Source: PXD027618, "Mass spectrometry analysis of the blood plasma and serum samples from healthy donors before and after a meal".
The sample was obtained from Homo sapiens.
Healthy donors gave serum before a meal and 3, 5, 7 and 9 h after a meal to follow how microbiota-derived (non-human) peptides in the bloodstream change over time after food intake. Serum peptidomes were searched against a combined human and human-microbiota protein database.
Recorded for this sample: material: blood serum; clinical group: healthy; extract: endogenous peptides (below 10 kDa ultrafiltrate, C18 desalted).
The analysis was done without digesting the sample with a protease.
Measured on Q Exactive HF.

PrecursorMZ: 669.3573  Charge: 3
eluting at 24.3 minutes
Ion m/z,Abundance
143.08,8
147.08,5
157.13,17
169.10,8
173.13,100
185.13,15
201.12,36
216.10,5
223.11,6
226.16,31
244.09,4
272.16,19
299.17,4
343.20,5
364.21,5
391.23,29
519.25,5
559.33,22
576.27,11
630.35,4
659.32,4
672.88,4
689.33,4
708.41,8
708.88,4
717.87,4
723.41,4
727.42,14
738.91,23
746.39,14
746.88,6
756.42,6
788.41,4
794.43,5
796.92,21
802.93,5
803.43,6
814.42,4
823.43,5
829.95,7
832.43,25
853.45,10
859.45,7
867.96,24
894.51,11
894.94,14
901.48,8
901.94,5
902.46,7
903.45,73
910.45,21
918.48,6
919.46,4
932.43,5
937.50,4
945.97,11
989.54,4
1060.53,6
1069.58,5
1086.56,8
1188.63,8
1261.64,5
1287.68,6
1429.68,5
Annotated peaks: 173.13 is a2+, 201.12 is b2+, 272.16 is b3+, 343.20 is b4+, 519.25 is y4+, 576.27 is y5+, 708.88 is y12-H2O++, 717.87 is y12++, 746.39 is y13++, 788.41 is y14-NH3++, 796.92 is y14++, 823.43 is y15-H2O++, 832.43 is y15++, 859.45 is y16-NH3++, 867.96 is y16++, 932.43 is y8+, 1060.53 is y9+, 1188.63 is y10+, 1287.68 is y11+
Matches:
1. SIAAATGFVKKDQLGKNEE - 0.99
Elemental formula: C87H144N24O30; Calculated monoisotopic mass: 2005.0480 Da; Mass error: +1.0 ppm; Order not shown by the fragments: S1-I2, D12-L14, K16-E19
Probable co-eluting peptide: LANTQPRGPPASSPAPAPKF (3+, m/z 668.69): 185.13 is b2+, 391.23 is y3+, 559.33 is y5+, 727.42 is y7+, 901.48 is y9+